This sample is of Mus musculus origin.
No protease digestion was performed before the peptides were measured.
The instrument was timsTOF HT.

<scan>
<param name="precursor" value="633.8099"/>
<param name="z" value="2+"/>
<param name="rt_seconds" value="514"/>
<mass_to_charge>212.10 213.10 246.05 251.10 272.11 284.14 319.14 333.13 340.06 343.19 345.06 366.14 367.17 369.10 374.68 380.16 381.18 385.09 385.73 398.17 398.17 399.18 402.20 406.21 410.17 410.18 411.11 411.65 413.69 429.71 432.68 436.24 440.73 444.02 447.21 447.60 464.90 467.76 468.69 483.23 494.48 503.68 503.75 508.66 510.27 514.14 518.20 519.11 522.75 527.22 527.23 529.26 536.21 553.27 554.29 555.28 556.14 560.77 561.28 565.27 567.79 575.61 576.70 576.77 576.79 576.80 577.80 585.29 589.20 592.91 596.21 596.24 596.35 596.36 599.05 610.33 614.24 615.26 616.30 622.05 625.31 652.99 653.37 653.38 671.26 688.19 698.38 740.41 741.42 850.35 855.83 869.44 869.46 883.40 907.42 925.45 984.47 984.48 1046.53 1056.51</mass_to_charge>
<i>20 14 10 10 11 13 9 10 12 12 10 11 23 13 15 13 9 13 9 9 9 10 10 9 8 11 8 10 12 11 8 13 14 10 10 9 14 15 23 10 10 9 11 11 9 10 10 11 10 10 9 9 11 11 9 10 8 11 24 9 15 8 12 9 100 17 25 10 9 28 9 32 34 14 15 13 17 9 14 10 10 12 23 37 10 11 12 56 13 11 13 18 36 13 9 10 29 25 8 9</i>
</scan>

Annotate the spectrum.
y3 at 343.19 | y5 at 596.35 | y6 at 653.38 | y7 at 740.41 | y8 at 869.44 | y9 at 984.47 | y11^2+ at 576.79 | b3 at 212.10 | b5 at 398.17 | b6 at 527.22 | b7 at 614.24 | b8 at 671.26 | b12^2+ at 560.77 | y11-H2O^2+ at 567.79 | b5-H2O at 380.16 | b7-H2O at 596.24

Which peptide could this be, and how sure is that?
GGPADESGPRPVQ (0.99)